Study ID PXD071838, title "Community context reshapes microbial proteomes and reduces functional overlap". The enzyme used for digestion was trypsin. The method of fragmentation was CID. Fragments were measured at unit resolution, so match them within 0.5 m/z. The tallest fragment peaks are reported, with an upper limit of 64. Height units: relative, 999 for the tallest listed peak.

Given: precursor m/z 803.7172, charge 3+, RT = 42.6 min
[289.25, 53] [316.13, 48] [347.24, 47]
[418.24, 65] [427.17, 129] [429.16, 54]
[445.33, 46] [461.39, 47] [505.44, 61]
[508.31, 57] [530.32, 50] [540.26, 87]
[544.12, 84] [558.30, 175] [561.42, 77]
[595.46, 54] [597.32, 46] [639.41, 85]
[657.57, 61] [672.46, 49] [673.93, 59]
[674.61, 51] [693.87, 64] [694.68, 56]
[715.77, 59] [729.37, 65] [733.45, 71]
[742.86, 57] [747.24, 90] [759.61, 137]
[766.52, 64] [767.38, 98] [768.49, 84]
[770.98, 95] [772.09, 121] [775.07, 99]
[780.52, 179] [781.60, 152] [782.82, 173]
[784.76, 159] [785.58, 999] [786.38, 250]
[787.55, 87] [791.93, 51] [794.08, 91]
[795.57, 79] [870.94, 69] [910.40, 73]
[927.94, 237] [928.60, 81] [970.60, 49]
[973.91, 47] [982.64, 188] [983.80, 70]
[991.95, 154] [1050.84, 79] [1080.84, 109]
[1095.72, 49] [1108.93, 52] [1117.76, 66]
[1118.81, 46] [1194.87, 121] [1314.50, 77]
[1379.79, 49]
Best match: SILIQNQPESGM(+15.99)ISDM(+15.99)QSTAAR 90%
Calculated mass: 2408.1312 Da; Precursor mass error: -0.6 ppm; Matched intensity: 20%; Cleavages seen: 9 of 21; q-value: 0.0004; Taxon: Butyrivibrio fibrisolvens; Order not shown by the fragments: S1-I4, Q7-E9, S10-M12, S14-D15, M16-Q17, T19-R22
Fragment matches: 418.24 = y4, 505.44 = y5 +S, 780.52 = y7 +M(+15.99)Q, 982.64 = y9 +SD, 1095.72 = y10 +I, 693.87 = y13^2 +SGM(+15.99), 870.94 = y16^2 +QPE, 927.94 = y17^2 +N, 991.95 = y18^2 +Q, 427.17 = b4, 983.80 = y9 iso1